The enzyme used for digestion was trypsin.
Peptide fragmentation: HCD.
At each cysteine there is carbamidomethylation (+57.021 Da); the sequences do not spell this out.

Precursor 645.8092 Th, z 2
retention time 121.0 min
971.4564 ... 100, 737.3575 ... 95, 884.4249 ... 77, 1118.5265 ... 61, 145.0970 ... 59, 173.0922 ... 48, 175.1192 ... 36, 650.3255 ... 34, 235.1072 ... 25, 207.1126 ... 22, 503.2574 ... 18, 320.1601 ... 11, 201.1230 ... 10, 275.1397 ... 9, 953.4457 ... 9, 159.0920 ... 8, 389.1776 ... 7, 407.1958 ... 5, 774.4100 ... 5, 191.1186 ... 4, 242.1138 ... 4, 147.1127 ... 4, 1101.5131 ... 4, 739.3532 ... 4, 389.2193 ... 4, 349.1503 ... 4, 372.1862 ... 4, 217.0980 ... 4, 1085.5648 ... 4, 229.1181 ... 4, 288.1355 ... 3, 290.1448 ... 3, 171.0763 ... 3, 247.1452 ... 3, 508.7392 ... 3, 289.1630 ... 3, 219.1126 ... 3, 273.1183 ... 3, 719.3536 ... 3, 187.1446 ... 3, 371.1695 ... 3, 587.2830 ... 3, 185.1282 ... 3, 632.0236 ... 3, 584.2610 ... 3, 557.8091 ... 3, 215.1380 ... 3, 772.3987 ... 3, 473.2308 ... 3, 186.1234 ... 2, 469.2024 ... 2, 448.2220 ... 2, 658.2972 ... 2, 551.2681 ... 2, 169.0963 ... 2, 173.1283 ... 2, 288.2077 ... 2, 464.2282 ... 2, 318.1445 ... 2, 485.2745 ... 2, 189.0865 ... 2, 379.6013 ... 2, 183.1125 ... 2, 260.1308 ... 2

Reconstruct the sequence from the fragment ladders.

The precursor's neutral mass is 1289.604 Da, given m/z 645.8092 and charge 2+.

With water plus a proton (19.018) as the starting point, the y ladder from the C-terminus reads:
y1 175.1192: +156.1014 = R
y2 290.1448: +115.0256 = D
y4 503.2574: +213.1126 = possibly G + R, or N + V
y5 650.3255: +147.0681 = F
y6 737.3575: +87.0320 = S
y7 884.4249: +147.0674 = F
y8 971.4564: +87.0315 = S
y9 1118.5265: +147.0701 = F
Between the last y ion and the whole peptide (MH+): 172.08 = possibly A + T

Beginning at a proton (1.007), read the b ions from the N-terminus:
b2 173.0922: +172.0849 = possibly A + T
b3 320.1601: +147.0679 = F
b4 407.1958: +87.0357 = S

That gives <172.0849>FSFSF<213.1126>DR; these steps do not settle the rest.

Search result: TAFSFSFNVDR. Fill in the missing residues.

172.0849: TA, 172.085 by calculation
213.1126: NV, 213.111 by calculation
Total: 1289.604 Da calculated, 1289.604 Da from the precursor.

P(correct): 0.99
Fragment assignments: a2 (145.0970) | b2 (173.0922) | y1 (175.1192) | int AF-CO (191.1186) | int FS-CO (207.1126) | int FS-H2O (217.0980) | int AF (219.1126) | int FS (235.1072) | y2-NH3 (273.1183) | y2 (290.1448) | b3 (320.1601) | int SFN (349.1503) | y3-NH3 (372.1862) | b4-H2O (389.1776) | b4 (407.1958) | int SFNV (448.2220) | y4 (503.2574) | y5 (650.3255) | y6-H2O (719.3536) | y6 (737.3575) | y7 (884.4249) | y8-H2O (953.4457) | y8 (971.4564) | y9 (1118.5265)